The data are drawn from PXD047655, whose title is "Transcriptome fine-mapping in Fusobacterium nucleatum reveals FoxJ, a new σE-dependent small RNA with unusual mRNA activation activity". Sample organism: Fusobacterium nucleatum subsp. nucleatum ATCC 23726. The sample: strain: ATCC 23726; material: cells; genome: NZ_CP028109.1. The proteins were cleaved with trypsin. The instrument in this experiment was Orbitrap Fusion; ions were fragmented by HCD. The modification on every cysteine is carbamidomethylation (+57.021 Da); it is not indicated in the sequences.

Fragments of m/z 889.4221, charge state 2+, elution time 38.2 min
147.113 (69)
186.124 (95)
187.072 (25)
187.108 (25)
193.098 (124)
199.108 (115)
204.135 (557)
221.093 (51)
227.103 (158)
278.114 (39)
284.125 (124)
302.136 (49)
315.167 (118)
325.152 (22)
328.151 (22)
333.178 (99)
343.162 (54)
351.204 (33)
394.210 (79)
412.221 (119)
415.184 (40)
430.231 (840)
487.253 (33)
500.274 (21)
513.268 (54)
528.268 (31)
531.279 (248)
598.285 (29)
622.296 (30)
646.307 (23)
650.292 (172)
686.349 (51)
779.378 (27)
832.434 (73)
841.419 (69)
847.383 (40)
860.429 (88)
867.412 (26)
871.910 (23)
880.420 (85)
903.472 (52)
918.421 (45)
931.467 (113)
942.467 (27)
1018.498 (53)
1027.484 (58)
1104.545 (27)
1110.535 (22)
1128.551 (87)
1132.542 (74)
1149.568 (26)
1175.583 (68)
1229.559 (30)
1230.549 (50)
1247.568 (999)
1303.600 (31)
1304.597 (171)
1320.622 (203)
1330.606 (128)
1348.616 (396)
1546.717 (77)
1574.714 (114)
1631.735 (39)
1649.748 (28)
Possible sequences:
1. GYGESRPIASNDTPEGK	high
PTMs: none
Share of listed intensity explained: 87%
Cleavages seen: 13 of 16
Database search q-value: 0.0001
Protein: OmpA family protein (HMPREF0397_0908, D5RCH3)
Protein's organism: Fusobacterium nucleatum
Labelled peaks:
147.113 → y1
204.135 → y2
333.178 → y3
430.231 → y4
531.279 → y5
646.307 → y6
847.383 → y8
918.421 → y9
1128.551 → y11
686.349 → y13++
779.378 → y15++
221.093 → b2
278.114 → b3
650.292 → b6
860.429 → b8
931.467 → b9
1018.498 → b10
1132.542 → b11
1247.568 → b12
1348.616 → b13
1574.714 → b15
1631.735 → b16
186.124 → y2-H2O
187.108 → y2-NH3
315.167 → y3-H2O
412.221 → y4-H2O
513.268 → y5-H2O
1229.559 → b12-H2O
1230.549 → b12-NH3
1330.606 → b13-H2O
193.098 → a2
622.296 → a6
832.434 → a8
903.472 → a9
1104.545 → a11
1320.622 → a13
1546.717 → a15
880.420 → precursor-H2O++
187.072 → internal-GE
199.108 → internal-TP
227.103 → internal-PE
284.125 → internal-PEG
328.151 → internal-TPE
598.285 → internal-PIASND